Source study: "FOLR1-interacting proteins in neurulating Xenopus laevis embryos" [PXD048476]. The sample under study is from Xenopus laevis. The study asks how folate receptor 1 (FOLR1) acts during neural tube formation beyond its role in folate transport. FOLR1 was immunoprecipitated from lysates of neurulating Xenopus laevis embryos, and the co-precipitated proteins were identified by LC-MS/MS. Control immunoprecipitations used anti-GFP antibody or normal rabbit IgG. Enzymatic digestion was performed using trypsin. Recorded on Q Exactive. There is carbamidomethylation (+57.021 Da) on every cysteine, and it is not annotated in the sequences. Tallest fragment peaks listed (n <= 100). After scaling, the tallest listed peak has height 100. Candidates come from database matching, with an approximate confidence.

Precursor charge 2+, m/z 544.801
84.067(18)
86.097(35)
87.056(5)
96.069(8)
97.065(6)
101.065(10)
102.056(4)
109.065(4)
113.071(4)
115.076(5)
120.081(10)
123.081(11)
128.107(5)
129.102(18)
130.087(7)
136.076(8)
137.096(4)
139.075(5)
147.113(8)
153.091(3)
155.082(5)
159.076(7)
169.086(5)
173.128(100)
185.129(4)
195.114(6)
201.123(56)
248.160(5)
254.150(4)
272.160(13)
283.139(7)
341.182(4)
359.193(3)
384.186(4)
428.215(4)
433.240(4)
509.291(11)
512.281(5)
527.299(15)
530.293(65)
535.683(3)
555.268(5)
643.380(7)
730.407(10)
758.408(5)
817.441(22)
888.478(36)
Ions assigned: y1 +K (147.113), y4 +SAQ (433.240), y5 +P (530.293), y6 +L (643.380), y7 +S (730.407), y9 +TG (888.478), b2 +VT (201.123), b4 +TG (359.193), y1-H2O (129.102), y1-NH3 (130.087), y5-H2O (512.281), b4-H2O (341.182), b5-H2O (428.215), a2 (173.128), int TG (159.076), int PSAQ (384.186), L/I immonium (86.097)
Proposed peptide: VTTGSLPSAQK
Estimated probability: 99%
Calculated mass: 1087.5873 Da; Backbone bonds with an ion: 6 of 10; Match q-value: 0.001; Neutral mass: 1087.587 Da